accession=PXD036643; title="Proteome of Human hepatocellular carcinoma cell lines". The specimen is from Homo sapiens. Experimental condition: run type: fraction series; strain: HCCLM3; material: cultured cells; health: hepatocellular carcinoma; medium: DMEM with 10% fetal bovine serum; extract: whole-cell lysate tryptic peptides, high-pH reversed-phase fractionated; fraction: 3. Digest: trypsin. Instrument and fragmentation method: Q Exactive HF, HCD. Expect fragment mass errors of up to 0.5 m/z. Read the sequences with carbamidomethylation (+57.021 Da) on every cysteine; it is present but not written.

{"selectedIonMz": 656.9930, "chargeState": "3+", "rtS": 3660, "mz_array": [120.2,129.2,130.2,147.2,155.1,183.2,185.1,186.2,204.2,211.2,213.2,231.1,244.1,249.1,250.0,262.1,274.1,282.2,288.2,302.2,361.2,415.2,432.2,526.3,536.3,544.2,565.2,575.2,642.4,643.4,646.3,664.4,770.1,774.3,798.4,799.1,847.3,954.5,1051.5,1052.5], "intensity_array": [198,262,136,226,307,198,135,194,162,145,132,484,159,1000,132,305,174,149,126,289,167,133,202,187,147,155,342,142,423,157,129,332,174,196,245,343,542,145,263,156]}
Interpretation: EFPGFLENQKDPLAVDK and a sodium ion in place of a proton (+21.982 Da), position not fixed by the fragments - good, 90%
Source protein: Protein S100-A10 (S100A10, P60903); Residues: 38-54
Peak labels: y1-H2O at 129.2; y1 at 147.2; y2-H2O at 244.1; a2 at 249.1; y2 at 262.1; y3 at 361.2; y4-NH3 at 415.2; y4 at 432.2; y15³⁺ at 565.2; y10²⁺ at 575.2; y6 at 642.4; y6 isotope at 643.4; b11²⁺ at 664.4; y13²⁺ at 770.1; y14²⁺ at 798.4; y15²⁺ at 847.3